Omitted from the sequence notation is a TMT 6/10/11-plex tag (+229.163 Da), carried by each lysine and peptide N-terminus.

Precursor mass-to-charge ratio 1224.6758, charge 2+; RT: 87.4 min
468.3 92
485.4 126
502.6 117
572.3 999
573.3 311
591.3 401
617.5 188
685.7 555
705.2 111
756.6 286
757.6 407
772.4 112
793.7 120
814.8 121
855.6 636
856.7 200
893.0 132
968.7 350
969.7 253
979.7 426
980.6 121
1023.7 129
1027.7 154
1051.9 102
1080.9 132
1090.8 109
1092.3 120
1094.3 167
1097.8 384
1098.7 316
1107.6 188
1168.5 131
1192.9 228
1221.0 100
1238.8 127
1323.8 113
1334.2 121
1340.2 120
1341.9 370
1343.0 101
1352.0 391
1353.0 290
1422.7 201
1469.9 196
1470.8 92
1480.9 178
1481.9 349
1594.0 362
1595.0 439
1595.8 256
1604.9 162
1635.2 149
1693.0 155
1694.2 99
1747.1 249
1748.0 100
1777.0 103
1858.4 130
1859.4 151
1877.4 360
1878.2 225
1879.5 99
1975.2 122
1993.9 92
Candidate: NLDLAVLELMQSSVDNTK 0.99
Mods: only the fixed ones; Elemental formula: C100[13C]8H184N24[15N]2O35S; Matched intensity: 60%; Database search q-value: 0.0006; Source protein: DNA-dependent protein kinase catalytic subunit (PRKDC, P78527); Organism: Homo sapiens; Observed mass: 2447.337 Da
Assigned peaks:
mz,ion
979.7,y7
1107.6,y8
1238.8,y9
1352.0,y10
1480.9,y11
1594.0,y12
1693.0,y13
572.3,b3
685.7,b4
756.6,b5
855.6,b6
968.7,b7
1097.8,b8
1341.9,b10
1469.9,b11
1747.1,y14-NH3
1975.2,y16-NH3
1192.9,b9-H2O
1323.8,b10-H2O
573.3,b3 isotope
856.7,b6 isotope
969.7,b7 isotope
980.6,y7 isotope
1098.7,b8 isotope
1343.0,b10 isotope
1353.0,y10 isotope
1470.8,b11 isotope
1595.0,y12 isotope
1748.0,y14-NH3 isotope

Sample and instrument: The sample was prepared from Homo sapiens. Proteolysis was carried out with trypsin. Mass spectrometer LTQ Orbitrap Velos, fragmentation CID. Fragments were measured at unit resolution, so match them within 0.5 m/z.